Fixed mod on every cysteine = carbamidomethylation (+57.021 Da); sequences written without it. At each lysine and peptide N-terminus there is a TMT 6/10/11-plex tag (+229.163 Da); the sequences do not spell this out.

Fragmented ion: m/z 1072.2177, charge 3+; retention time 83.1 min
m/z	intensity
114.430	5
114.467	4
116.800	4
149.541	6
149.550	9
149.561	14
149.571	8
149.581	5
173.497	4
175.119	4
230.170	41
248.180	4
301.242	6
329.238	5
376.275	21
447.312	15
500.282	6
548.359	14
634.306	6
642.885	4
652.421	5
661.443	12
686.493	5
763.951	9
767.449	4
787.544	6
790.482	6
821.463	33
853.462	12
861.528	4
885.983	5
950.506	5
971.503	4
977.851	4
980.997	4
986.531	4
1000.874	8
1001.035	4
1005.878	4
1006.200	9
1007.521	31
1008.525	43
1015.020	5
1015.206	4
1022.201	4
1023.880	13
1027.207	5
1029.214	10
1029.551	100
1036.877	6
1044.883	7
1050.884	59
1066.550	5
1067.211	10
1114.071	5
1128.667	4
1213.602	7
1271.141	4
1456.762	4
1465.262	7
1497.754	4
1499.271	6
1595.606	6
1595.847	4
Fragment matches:
y1 +K 376.28
y2 +A 447.31
y3 +T 548.36
y4 +L 661.44
y5 +E 790.48
y6 +A 861.53
b1 +V 329.24
b2 +K 686.49
b10++ 853.46
b6-CH4SO 1128.67
a1 301.24
a3 787.54
precursor-CH4SO+++ 1050.88
precursor-NH3+++ 1066.55
whole tag 230.17
Possible identities:
* VKEM[+15.9949]TERLEDEEEM[+15.9949]NAELTAK - 90%
Modified residues: oxidation on M4 and oxidation on M14
Molecular formula: C126[13C]12H231N30[15N]3O49S2
Mass error: -1.3 ppm
Share of listed intensity explained: 32%
Precursor neutral mass: 3213.631 Da
Residues whose order the peaks leave open: E3-D10, E11-N15

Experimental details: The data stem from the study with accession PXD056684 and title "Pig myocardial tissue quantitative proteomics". Source species: Sus scrofa domesticus. The protein sample was treated with trypsin for digestion. Tandem mass spectra were obtained on Orbitrap Fusion by means of HCD fragmentation.